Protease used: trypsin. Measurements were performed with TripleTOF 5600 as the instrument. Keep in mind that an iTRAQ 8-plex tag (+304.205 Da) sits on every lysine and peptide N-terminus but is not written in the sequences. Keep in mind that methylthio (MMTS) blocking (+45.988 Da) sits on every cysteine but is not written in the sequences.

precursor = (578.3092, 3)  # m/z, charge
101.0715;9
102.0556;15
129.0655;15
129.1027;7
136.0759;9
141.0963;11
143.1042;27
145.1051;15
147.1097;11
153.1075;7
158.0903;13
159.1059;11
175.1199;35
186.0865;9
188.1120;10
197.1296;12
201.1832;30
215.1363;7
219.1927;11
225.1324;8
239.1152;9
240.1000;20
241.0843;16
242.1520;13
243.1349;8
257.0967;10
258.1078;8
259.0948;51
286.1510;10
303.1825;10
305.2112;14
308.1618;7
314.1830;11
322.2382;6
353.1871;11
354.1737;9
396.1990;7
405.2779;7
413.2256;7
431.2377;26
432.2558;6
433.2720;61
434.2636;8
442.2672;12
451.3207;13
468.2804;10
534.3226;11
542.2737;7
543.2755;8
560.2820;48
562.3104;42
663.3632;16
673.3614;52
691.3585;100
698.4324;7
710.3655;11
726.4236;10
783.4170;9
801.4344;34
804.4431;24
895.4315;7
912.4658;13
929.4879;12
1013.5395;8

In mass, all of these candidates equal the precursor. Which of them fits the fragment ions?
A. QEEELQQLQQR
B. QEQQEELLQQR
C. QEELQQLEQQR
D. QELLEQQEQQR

Answer: C
Matches (b and y ions) = 6 for A, 5 for B, 11 for C and 6 for D.

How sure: 99%
Fragment annotation: {"101.0715": "imm Q", "102.0556": "imm E", "158.0903": "y1-NH3", "175.1199": "y1", "240.1000": "internal EQ-H2O", "241.0843": "internal EE-H2O", "242.1520": "internal LQ", "243.1349": "internal EL", "258.1078": "internal EQ", "259.0948": "internal EE", "286.1510": "y2-NH3", "303.1825": "y2", "305.2112": "tag ion", "405.2779": "a1", "413.2256": "y3-H2O", "431.2377": "y3", "433.2720": "b1", "534.3226": "a2", "542.2737": "y4-H2O", "560.2820": "y4", "562.3104": "b2", "663.3632": "a3", "673.3614": "y5", "691.3585": "b3", "783.4170": "y6-H2O", "801.4344": "y6", "804.4431": "b4", "912.4658": "y7-NH3", "929.4879": "y7"}